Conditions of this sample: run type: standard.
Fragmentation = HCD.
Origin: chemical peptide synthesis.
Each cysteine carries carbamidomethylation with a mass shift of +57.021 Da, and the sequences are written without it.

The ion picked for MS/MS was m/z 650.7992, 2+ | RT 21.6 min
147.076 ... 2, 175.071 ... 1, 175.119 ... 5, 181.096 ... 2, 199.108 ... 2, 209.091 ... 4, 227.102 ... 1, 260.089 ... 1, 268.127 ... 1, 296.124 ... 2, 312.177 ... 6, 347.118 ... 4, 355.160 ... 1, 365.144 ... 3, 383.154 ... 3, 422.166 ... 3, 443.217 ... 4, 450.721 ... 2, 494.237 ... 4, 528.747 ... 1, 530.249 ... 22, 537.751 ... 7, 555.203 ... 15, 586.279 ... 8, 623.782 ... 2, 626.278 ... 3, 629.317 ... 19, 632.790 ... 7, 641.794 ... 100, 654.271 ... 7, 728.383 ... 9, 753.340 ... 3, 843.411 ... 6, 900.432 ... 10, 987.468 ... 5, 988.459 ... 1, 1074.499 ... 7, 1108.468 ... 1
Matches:
1. EPSSGDVVSMHR [0.99]
Monoisotopic mass: 1299.5877 Da
Mass error: -3.0 ppm
Explained intensity: 92%
Cleavages seen: 11 of 11
Observed mass: 1299.584 Da
Assigned peaks:
* 147.076 = internal-SS-CO
* 175.071 = internal-SS
* 175.119 = y1+
* 199.108 = a2+
* 209.091 = b2-H2O+
* 227.102 = b2+
* 260.089 = internal-SGD
* 296.124 = b3-H2O+
* 312.177 = y2+
* 347.118 = internal-SSGD
* 383.154 = b4-H2O+
* 443.217 = y3+
* 450.721 = y8++
* 494.237 = y9++
* 528.747 = y10-H2O++
* 530.249 = y4+
* 537.751 = y10++
* 555.203 = b6-H2O+
* 586.279 = y11++
* 629.317 = y5+
* 641.794 = precursor-H2O++
* 654.271 = b7-H2O+
* 728.383 = y6+
* 753.340 = b8-H2O+
* 843.411 = y7+
* 900.432 = y8+
* 987.468 = y9+
* 1074.499 = y10+
* 1108.468 = b11-H2O+